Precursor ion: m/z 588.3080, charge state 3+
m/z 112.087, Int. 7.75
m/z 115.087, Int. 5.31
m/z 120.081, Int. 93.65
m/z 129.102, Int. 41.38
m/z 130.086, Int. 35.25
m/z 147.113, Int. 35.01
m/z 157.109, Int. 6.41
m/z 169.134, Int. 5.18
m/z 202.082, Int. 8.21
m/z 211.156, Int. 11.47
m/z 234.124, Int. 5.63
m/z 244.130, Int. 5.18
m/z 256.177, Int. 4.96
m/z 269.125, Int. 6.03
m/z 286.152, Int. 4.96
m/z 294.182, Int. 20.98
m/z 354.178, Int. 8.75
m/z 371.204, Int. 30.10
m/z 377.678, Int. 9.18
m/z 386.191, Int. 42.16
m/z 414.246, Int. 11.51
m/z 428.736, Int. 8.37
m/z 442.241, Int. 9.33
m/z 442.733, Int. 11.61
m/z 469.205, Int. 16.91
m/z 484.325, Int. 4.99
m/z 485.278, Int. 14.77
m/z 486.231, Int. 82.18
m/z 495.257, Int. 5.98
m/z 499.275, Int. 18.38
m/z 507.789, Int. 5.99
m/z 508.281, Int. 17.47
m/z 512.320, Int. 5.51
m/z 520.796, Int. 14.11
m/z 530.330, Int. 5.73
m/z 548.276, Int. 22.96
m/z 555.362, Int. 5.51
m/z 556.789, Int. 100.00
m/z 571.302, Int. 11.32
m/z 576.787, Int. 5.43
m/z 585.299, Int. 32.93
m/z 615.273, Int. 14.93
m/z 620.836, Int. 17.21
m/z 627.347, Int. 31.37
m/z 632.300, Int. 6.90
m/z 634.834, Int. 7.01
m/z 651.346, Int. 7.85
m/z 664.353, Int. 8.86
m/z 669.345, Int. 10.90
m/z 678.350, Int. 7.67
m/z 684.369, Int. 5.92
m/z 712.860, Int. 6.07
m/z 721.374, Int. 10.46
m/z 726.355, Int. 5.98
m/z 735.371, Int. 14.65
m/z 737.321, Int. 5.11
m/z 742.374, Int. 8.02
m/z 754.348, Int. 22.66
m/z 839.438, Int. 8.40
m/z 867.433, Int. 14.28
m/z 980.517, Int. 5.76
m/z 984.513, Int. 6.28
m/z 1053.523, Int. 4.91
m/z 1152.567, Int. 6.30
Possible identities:
1. RVDDERIIN[Deamidated]GVSNFK (confidence 99%)
Mods: deamidation on N9
Precursor error: +0.7 ppm
Share of listed intensity explained: 73%
Backbone bonds with an ion: 13 of 14
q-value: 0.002
Fragment ions: 112.087 R-17 immonium | 120.081 b2-17^2 | 129.102 y1-18 | 130.086 y1-17 | 147.113 y1 | 202.082 int(SN) | 244.130 int(GVS) | 256.177 b2 | 286.152 int(ER) | 294.182 y2 | 354.178 b3-17 | 371.204 b3 | 377.678 b6-17^2 | 386.191 b6^2 | 442.733 b7^2 | 469.205 b4-17 | 486.231 b4 | 495.257 y4 | 499.275 b8^2 | 512.320 int(ERII) | 548.276 b9-17^2 | 556.789 b9^2 | 576.787 b10-17^2 | 585.299 b10^2 | 615.273 b5 | 634.834 b11^2 | 651.346 y6 | 669.345 b12-18^2 | 678.350 b12^2 | 735.371 b13^2 | 754.348 b6-17 | 867.433 b7-17 | 980.517 b8-17 | 1152.567 b10-17

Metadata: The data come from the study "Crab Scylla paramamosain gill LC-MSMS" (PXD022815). Organism of origin: Scylla paramamosain. Peptides were generated by digestion with trypsin. The fragmentation method was HCD, and the measurements were made on Orbitrap Fusion Lumos.